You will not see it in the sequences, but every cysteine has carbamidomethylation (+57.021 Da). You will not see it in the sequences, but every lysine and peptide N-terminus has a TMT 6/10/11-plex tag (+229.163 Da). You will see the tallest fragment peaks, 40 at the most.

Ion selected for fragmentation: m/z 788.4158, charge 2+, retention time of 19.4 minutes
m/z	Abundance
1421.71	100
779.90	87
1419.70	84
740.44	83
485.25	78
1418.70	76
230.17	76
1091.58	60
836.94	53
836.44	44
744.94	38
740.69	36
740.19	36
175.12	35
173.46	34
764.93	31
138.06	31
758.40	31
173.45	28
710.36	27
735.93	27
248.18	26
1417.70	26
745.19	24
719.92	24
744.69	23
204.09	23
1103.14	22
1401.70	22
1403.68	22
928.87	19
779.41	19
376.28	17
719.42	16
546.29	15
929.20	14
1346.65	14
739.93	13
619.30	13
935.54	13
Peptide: MEEKDFYR (confidence 90%)
Molecular formula: C65[13C]8H112N14[15N]2O20S
Calculated monoisotopic mass: 1574.8169 Da
Precursor error: +0.1 ppm
Bonds covered: 3 of 7
Protein: Cilia- and flagella-associated protein 57 (CFAP57, Q96MR6)
Measured neutral mass: 1574.817 Da
Order not fixed by the main ion series: M1-E3, K4-D5, F6-Y7
Fragment annotation:
precursor-NH3²⁺	779.90
y3	485.25
tag ion	230.17
b5	1091.58
y1	175.12
precursor-H2O²⁺	779.41
b5²⁺	546.29
b3	619.30

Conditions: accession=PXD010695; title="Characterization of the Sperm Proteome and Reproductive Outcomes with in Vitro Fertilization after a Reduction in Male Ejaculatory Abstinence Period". Sample: Homo sapiens. Conditions of this sample: material: sperm from semen; clinical group: normal. For digestion, trypsin was used. MS instrument: Orbitrap Fusion | fragmentation: HCD.